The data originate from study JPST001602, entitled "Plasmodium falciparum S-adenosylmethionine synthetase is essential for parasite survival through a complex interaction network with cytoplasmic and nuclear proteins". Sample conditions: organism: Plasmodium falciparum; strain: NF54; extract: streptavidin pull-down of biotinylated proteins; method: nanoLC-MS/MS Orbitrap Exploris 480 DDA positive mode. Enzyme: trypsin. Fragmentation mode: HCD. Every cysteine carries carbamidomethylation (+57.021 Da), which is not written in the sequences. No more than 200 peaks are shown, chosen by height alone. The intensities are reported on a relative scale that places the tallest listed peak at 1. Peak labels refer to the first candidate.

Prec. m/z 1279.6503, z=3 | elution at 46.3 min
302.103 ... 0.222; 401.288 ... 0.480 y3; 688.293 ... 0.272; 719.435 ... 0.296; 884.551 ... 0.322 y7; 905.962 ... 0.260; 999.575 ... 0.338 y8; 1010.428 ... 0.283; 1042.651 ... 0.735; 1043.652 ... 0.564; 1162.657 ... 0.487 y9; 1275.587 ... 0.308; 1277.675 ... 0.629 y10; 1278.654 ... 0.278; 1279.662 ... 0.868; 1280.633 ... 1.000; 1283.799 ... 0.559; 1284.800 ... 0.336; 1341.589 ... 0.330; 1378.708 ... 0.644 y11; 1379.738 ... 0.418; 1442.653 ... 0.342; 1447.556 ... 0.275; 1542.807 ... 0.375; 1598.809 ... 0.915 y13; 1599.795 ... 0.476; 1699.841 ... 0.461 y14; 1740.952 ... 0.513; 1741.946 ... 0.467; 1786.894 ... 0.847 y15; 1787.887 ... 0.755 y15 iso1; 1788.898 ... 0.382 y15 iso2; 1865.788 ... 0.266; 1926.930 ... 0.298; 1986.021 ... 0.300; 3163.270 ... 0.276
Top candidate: SYSIGIANPISLNVNSYGTVSTGYTDYDLEQIILR 90%
Modified residues: none
Calculated monoisotopic mass: 3835.9156 Da
Matched intensity: 38%
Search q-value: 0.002
Neutral mass: 3835.929 Da
Order not fixed by the main ion series: S1-V20, G23-Y24, L29-I32, I33-R35